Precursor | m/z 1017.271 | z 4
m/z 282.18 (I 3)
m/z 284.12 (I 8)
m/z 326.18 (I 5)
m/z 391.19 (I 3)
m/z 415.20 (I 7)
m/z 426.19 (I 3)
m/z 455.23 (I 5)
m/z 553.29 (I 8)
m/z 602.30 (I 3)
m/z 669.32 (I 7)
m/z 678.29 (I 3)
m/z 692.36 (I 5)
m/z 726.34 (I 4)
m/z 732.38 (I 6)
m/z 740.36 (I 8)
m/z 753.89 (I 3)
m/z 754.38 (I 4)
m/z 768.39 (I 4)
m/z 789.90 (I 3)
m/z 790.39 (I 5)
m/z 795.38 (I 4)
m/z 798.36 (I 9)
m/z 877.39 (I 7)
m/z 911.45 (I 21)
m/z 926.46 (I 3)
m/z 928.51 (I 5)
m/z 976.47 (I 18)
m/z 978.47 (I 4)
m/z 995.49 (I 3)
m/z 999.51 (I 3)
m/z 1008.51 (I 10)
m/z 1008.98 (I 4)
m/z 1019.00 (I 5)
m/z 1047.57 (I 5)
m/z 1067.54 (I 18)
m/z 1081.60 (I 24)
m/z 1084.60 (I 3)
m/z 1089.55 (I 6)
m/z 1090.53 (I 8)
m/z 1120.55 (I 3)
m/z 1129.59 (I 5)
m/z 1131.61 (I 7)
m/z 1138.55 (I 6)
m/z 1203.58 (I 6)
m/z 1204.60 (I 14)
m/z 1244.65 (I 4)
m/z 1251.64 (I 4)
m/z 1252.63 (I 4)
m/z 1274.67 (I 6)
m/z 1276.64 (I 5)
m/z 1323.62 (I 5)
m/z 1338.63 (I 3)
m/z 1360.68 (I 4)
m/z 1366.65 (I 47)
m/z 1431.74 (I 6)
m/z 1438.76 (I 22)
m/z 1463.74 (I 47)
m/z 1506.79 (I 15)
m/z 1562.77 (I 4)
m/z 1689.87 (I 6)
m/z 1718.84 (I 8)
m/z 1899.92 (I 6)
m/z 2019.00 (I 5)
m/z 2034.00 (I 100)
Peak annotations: {"326.18": "y3 +IGH", "455.23": "y4 +E", "669.32": "y6 +DV", "798.36": "y7 +E", "911.45": "y8 +L", "1067.54": "y10 +GV", "1251.64": "y12 +AL", "1463.74": "y14 +PD", "732.38": "y14²⁺", "1244.65": "y24²⁺", "678.29": "b6", "877.39": "b8 +QA", "976.47": "b9 +V", "1089.55": "b10 +I", "1203.58": "b11 +N", "1366.65": "b12 +Y", "1899.92": "b17", "1718.84": "b16-H2O", "1338.63": "a12", "284.12": "internal PDA", "391.19": "internal INY", "553.29": "internal PDALGV", "1252.63": "y12 iso1"}
Top hit: FMGINDQAVINYLVSAYYSAAVLVPDALGVLEDVEIGH
How sure: 0.90
Next best: nothing close
Formula: C186H285N43O57S
Share of listed intensity explained: 42%
Bonds covered: 16 of 37
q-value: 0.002
From protein: Major membrane protein I (mmpI3, A0ABY3YTV6)
Taxon: Streptomyces rimosus
Precursor neutral mass: 4065.055 Da

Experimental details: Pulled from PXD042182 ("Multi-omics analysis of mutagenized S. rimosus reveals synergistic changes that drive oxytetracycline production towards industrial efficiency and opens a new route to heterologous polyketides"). The sample originates from Streptomyces rimosus subsp. rimosus. Multi-omics comparison of wild-type Streptomyces rimosus with a classical-mutagenesis oxytetracycline hyperproducer, and a derivative in which the oxytetracycline cluster was deleted, grown in mannitol minimal medium. Label-free proteomes were taken during the oxytetracycline production phase (24 h) in biological triplicates. The runs here are MaxQuant peak-list partitions that each contain spectra from all samples. Recorded for this sample: material: cells. Protease used: trypsin. Measurements were performed with Q Exactive HF as the instrument. The software merged each recognised isotope cluster into one peak at charge 1.